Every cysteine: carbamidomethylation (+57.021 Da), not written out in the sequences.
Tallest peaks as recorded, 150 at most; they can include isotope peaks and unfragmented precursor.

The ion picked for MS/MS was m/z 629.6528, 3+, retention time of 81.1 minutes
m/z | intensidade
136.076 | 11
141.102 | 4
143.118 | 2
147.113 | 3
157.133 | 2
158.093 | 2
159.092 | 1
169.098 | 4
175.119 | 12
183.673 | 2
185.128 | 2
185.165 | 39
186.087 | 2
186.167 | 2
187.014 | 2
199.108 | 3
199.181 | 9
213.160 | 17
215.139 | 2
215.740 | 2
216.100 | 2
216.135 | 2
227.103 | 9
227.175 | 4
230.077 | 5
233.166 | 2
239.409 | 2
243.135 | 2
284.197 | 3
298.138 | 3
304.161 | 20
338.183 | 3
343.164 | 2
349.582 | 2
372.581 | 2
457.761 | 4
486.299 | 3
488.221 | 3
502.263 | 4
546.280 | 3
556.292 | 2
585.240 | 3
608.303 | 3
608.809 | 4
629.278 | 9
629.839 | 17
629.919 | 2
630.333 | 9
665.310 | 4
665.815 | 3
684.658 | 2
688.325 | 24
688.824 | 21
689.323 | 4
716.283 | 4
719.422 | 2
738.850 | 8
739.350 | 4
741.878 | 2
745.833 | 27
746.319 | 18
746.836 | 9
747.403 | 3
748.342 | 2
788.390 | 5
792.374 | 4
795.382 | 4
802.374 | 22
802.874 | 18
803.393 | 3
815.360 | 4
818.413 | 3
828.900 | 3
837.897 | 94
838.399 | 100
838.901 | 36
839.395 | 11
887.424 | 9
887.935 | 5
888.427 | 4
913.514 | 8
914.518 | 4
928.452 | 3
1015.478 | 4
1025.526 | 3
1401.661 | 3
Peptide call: LVALDCSSPRPWVCAR
Match confidence: 99%
Elemental formula: C81H131N25O23S2 | Precursor mass error: +4.0 ppm | Precursor neutral mass: 1885.937 Da
Assignments:
838.399: y14(2+) 13C
837.897: y14(2+)
185.165: a2
838.901: y14(2+) 13C2
745.833: y12(2+)
688.325: y11(2+)
802.374: y13(2+)
688.824: y11(2+) 13C
802.874: y13(2+) 13C
213.160: b2
175.119: y1
839.395: y14(2+) 13C3
887.424: y15(2+)
788.390: y6
608.809: y10(2+) 13C
689.323: y11(2+) 13C2
488.221: y4-NH3
608.303: y10(2+)
828.900: y14-H2O(2+)
284.197: b3
157.133: internal AL-CO
185.128: internal AL
158.093: y1-NH3
186.167: a2 13C
159.092: imm(W)

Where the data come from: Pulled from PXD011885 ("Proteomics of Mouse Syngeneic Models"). The sample was taken from Mus musculus. Enzyme: trypsin. The measurements used Q Exactive as the mass spectrometer and HCD for fragmentation.